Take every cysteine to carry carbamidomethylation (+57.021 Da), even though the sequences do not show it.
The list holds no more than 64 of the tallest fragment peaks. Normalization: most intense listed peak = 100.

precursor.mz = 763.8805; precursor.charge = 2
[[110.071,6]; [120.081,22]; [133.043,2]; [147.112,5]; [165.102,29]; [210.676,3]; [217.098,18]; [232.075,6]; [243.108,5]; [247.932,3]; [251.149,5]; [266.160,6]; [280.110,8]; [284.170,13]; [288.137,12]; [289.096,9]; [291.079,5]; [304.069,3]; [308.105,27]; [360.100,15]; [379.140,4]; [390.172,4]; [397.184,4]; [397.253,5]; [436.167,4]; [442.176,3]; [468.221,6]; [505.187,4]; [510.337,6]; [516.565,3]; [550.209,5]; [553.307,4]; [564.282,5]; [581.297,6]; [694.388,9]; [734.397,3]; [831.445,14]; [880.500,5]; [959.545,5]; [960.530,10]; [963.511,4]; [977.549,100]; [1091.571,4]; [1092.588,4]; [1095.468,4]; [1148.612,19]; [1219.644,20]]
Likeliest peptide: FCAGNPGNQALLHK
Est. probability: 0.99
Mods: only the fixed ones | Elemental formula: C66H103N21O19S | Error: +0.3 ppm | Cleavages seen: 9 of 13 | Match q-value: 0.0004 | Order not fixed by the main ion series: F1-C2, G7-A10
Peak identities:
m/z 110.07: Imm-H
m/z 120.08: Imm-F
m/z 133.04: Imm-C(cam)
m/z 147.11: y1
m/z 232.08: internal CA
m/z 243.11: internal NQ
m/z 251.15: internal LH
m/z 266.16: y2-H2O
m/z 280.11: a2
m/z 284.17: y2
m/z 289.10: internal CAG
m/z 308.11: b2
m/z 379.14: b3
m/z 397.18: internal PGNQ
m/z 397.25: y3
m/z 436.17: b4
m/z 468.22: internal PGNQA
m/z 510.34: y4
m/z 550.21: b5
m/z 581.30: internal PGNQAL
m/z 880.50: y8
m/z 960.53: y9-NH3
m/z 977.55: y9
m/z 1148.61: y11
m/z 1219.64: y12

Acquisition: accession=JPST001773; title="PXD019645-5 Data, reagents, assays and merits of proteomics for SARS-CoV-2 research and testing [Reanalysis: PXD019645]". Protease: trypsin. The spectra were recorded on Orbitrap Fusion Lumos.